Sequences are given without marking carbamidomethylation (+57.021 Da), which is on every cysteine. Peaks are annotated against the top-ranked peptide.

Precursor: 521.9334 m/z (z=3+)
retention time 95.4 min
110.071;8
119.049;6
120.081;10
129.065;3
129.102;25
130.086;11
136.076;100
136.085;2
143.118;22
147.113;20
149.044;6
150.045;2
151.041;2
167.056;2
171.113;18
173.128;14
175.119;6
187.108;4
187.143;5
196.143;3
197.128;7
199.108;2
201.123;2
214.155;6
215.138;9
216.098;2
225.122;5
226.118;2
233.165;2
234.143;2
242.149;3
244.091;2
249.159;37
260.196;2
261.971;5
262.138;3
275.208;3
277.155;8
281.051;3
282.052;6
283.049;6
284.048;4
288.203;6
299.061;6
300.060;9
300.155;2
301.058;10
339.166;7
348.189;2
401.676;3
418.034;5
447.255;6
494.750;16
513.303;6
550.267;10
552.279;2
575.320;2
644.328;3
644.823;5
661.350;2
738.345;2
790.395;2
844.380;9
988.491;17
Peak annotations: 147.113 [y1 +K], 275.208 [y2 +K], 661.350 [y5 +EEQ], 790.395 [y6 +E], 988.491 [y8 +PT], 494.750 [y8++], 644.328 [y11++ +GLE], 277.155 [b2 +YL], 447.255 [b4 +GL], 129.102 [y1-H2O], 130.086 [y1-NH3], 550.267 [y9-H2O++], 249.159 [a2], 143.118 [int(LG-CO)], 171.113 [int(LG)], 199.108 [int(PT)], 300.155 [int(GLE)], 136.076 [immonium Y]
Call: YLGLEPTEEEQKK
Probability: 99%
Close rivals: none in contention
Elemental formula: C69H110N16O25
Mass error: -2.8 ppm
Explained intensity: 58%
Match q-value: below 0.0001
From protein: Syntaxin-binding protein 4 (TRIADDRAFT_64242, B3S767)
Protein positions: 633-645
Measured neutral mass: 1562.778 Da
Order not shown by the fragments: Y1-L2, G3-L4, P6-T7, E9-Q11

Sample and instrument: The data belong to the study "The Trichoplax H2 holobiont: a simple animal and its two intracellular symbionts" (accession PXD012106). Organism of origin: Trichoplax sp. H2. Recorded for this sample: material: whole animals. Protein cleavage by trypsin. Instrument and fragmentation method: Q Exactive, HCD.